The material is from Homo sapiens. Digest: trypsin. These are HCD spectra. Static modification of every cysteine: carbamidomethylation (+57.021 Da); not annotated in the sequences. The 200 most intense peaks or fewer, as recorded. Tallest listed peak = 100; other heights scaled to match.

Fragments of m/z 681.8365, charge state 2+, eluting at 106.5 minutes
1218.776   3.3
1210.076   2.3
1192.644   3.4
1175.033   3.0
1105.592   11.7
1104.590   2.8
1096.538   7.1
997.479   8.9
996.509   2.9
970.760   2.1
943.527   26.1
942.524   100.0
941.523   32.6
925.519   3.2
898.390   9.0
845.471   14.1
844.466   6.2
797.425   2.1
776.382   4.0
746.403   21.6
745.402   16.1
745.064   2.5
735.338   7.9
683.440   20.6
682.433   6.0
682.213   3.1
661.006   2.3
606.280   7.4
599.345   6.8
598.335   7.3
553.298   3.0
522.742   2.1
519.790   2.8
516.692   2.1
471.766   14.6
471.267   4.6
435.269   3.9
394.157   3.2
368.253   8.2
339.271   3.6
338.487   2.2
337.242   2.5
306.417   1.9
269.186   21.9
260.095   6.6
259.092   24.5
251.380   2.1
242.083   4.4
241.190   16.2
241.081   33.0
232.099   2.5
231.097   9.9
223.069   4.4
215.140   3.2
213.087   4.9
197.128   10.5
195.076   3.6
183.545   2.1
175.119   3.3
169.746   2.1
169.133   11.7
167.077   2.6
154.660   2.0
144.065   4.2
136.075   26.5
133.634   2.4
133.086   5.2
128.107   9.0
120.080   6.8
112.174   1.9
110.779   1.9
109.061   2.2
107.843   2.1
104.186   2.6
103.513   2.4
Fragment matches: y1 +R at 175.12, y3 +LF at 435.27, y4 +Y at 598.34, y5 +F at 745.40, y6 +V at 844.47, y7 +P at 941.52, y7 2+ at 471.27, y8 +Y at 1104.59, b2 +[+42.0106]-ES at 259.09, b2-H2O at 241.08, a1 at 144.07, a2 at 231.10, a3 at 394.16, F immonium at 120.08, Y immonium at 136.08, a2 M+1 at 232.10, b2-H2O M+1 at 242.08, b2 M+1 at 260.10
Peptide call: [+42.0106]-ESYPVFYLFR
Probability: 99%
Modifications: acetylation on the N-terminus | Calculated mass: 1361.6656 Da | Bonds covered: 7 of 9 | Source protein: Endoplasmic reticulum resident protein 29 (ERP29, P30040) | Residues: 113-122